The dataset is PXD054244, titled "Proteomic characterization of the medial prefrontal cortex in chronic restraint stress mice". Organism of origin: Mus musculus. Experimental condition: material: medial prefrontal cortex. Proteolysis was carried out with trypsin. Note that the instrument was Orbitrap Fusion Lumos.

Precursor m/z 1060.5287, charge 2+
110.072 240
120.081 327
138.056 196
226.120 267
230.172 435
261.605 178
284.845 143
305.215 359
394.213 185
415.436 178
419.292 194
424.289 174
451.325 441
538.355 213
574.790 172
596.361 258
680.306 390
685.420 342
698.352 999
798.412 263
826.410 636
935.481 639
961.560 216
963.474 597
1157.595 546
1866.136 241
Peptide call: (+304.21)-FMDQHPEMDFSK(+304.21)
Confidence in the match: secure, 99%
Elemental formula: C82[13C]14H144N18[15N]4O27S2
Theoretical neutral mass: 2119.0364 Da
Error: +3.0 ppm
Share of listed intensity explained: 62%
Backbone bonds with an ion: 6 of 11
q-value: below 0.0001
Organism: Mus musculus
Residues whose order the peaks leave open: F1-D3, P6-D9
Fragment ions:
* 110.072 = Imm-H
* 120.081 = Imm-F
* 305.215 = intact tag
* 424.289 = a1
* 451.325 = y1
* 538.355 = y2
* 685.420 = y3
* 698.352 = b3
* 826.410 = b4
* 935.481 = a5
* 963.474 = b5
* 1157.595 = y7